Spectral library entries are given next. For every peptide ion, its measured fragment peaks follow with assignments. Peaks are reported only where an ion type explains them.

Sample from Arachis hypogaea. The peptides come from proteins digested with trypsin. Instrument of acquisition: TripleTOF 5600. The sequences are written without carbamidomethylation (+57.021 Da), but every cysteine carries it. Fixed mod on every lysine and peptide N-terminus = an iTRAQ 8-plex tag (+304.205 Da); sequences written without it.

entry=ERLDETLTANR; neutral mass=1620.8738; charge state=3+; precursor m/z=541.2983
MZ	RelativeIntensity	Ion
112.087	279	imm R-NH3
145.098	278	internal TA-CO
158.093	333	y1-NH3
173.091	147	internal TA
175.119	996	y1
272.135	436	y2-NH3
295.680	244	b2 2+
305.212	217	intact tag
343.173	154	y3-NH3
360.197	426	y3
409.735	954	b4 2+
434.251	624	b1
444.218	137	y4-NH3
461.245	881	y4
474.255	379	b5 2+
524.779	474	b6 2+
573.333	970	b2-NH3
581.323	275	b7 2+
622.847	248	b8-H2O 2+
658.355	131	y6-NH3
675.383	839	y6
786.406	213	y7-H2O
801.441	231	b4-NH3
804.429	999	y7
818.466	178	b4
919.442	240	y8
1030.539	314	b6-H2O
1262.688	267	b8
1447.766	128	b10
//
Match confidence: 0.99

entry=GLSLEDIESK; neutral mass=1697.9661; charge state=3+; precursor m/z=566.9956
MZ	RelativeIntensity	Ion
305.213	292	intact tag
358.163	97	internal LED
362.234	999	b1
451.317	720	y1
475.314	537	b2
534.360	151	a3
538.349	696	y2
544.334	494	b3-H2O
562.359	647	b3
649.380	162	y3-H2O
667.391	384	y3
675.439	182	b4
804.470	226	b5
895.492	97	y5
919.504	704	b6
//
Match confidence: 0.99

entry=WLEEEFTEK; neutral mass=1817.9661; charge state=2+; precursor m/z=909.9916
MZ	RelativeIntensity	Ion
305.213	815	intact tag
451.310	999	y1
463.293	581	a1
491.298	652	b1
604.388	699	b2
681.413	713	y3
733.424	531	b3
862.459	467	b4
991.508	550	b5
1086.571	667	y6
1138.566	543	b6
1215.606	827	y7
1221.623	244	b7-H2O
1328.678	684	y8
1368.667	387	b8
//
Match confidence: 0.99

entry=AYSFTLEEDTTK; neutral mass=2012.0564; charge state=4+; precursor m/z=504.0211
MZ	RelativeIntensity	Ion
102.056	85	imm E
136.077	695	imm Y
376.250	999	b1
451.318	809	y1
511.320	142	a2
539.310	457	b2
552.368	302	y2
608.344	239	b3-H2O
626.355	193	b3
755.396	85	b4-H2O
773.406	86	b4
856.434	82	b5-H2O
//
Match confidence: 0.98

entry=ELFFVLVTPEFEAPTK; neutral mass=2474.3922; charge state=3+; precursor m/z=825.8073
MZ	RelativeIntensity	Ion
213.161	66	internal VL
227.103	355	internal PE
305.213	135	intact tag
348.158	102	internal FEA
434.256	400	b1
451.325	343	y1
503.214	102	internal PEFE
519.353	69	a2
547.340	374	b2
552.360	108	y2
574.251	69	internal PEFEA
649.412	562	y3
666.407	99	a3
694.411	817	b3
720.455	285	y4
813.481	143	a4
841.471	999	b4
940.549	665	b5
1053.634	347	b6
1152.699	131	b7
1222.661	215	y8
//
Match confidence: 0.99

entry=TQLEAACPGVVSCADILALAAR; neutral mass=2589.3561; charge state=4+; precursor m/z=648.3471
MZ	RelativeIntensity	Ion
133.043	661	imm C(cam)
158.092	412	y1-NH3
175.119	977	y1
229.128	324	y2-NH3
246.155	352	y2
315.113	322	internal CPG
317.198	279	y3
430.283	500	y4
434.133	293	internal SCAD
501.313	999	y5
534.310	837	b2
614.404	868	y6
776.437	967	b4
847.492	667	b5
918.504	441	b6
1078.545	280	b7
1160.624	454	y11
//
Match confidence: 0.99